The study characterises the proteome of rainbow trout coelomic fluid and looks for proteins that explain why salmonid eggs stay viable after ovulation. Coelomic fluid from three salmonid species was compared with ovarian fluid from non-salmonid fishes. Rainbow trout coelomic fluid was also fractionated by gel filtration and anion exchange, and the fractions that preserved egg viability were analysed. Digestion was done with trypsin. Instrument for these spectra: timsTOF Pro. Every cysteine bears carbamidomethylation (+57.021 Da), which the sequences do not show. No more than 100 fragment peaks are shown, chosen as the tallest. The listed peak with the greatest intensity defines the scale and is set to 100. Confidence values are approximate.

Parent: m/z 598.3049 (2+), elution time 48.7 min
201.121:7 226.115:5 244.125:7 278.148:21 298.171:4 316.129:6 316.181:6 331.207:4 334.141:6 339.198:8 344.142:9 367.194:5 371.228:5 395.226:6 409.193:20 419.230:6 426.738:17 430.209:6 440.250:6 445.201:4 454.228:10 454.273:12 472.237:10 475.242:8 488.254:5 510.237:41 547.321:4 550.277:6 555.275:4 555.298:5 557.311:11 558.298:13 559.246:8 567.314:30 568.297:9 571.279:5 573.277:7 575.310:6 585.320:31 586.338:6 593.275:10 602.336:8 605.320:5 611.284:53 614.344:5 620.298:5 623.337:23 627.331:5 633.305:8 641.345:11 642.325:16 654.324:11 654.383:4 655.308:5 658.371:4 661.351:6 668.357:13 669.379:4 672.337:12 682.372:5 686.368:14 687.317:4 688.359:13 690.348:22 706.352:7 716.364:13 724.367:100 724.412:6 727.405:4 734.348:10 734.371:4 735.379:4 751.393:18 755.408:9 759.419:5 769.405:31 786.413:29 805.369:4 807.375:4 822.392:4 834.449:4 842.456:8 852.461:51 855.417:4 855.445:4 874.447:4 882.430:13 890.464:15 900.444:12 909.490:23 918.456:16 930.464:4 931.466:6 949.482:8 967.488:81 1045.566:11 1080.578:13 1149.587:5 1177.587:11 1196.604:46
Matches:
#1 DLDKLTTMMK	firm
Mods: none; Mass error: -3.0 ppm; Cleavages seen: 8 of 9; Protein match: Apolipoprotein M (LOC116050960, A0A8D0AEG5); Residues: 137-146; Observed mass: 1194.595 Da; Residues the ladder does not order: M9-K10
Peak annotations:
y6	724.367
y8	967.488
y5	611.284
y7	852.461
y4	510.237
b5	585.320
b7-H2O	769.405
b5-H2O	567.314
y2	278.148
y3	409.193
y7²⁺	426.738
b8	918.456
a8	890.464
b6	686.368
y9	1080.578
b6-H2O	668.357
b8-H2O	900.444
b4-H2O	454.228
y5-H2O	593.275
b4	472.237
b5-NH3	568.297
b3	344.142
y8-H2O	949.482
y8-H2O²⁺	475.242
a2	201.121
y6-H2O	706.352
int(TTM-H2O)	316.129
int(TTM)	334.141
a6	658.371
y7-H2O	834.449